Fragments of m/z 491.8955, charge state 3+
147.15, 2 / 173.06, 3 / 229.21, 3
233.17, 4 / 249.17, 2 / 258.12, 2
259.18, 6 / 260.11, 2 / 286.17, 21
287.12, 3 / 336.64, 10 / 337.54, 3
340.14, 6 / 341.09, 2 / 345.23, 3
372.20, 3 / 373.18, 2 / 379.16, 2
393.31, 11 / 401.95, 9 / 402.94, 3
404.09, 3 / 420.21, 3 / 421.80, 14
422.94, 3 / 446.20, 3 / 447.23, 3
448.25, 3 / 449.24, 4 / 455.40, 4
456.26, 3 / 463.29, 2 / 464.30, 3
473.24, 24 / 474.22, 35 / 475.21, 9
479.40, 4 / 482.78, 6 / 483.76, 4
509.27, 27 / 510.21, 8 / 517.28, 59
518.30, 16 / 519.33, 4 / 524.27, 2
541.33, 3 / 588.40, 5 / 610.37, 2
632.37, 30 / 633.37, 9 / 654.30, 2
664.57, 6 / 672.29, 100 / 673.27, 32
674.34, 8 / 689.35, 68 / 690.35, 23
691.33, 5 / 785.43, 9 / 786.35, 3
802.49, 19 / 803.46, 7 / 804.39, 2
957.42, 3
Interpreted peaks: {"147.15": "y1", "420.21": "y3", "517.28": "y4", "259.18": "y4^2", "632.37": "y5", "689.35": "y6", "345.23": "y6^2", "802.49": "y7", "401.95": "y7^2", "509.27": "b4", "672.29": "b5", "785.43": "b6", "393.31": "b6^2", "421.80": "b7^2", "957.42": "b8", "479.40": "b8^2", "474.22": "y8-18^2", "249.17": "b2-18", "654.30": "b5-18", "336.64": "b5^2 or y6-17^2", "510.21": "b4 isotope", "518.30": "y4 isotope", "633.37": "y5 isotope", "673.27": "b5 isotope", "690.35": "y6 isotope", "786.35": "b6 isotope", "803.46": "y7 isotope"}
Hits: {"HEELM(diox)LGDPC(cam)LK": 0.85}
Molecular formula: C61H100N16O22S2
Calculated monoisotopic mass: 1472.6640 Da
Intensity explained: 75%
Bond coverage: 7 of 11
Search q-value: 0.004
Protein's organism: Homo sapiens

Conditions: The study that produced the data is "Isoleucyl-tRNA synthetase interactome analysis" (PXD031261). Biological source: Homo sapiens. Sample conditions: strain: HEK293T; material: cells; extract: anti-Flag affinity purification eluate, in-gel tryptic digest. The proteins had been digested by trypsin. Setup: Orbitrap Fusion Lumos, CID. The fragment scans are low resolution (about ±0.5 m/z).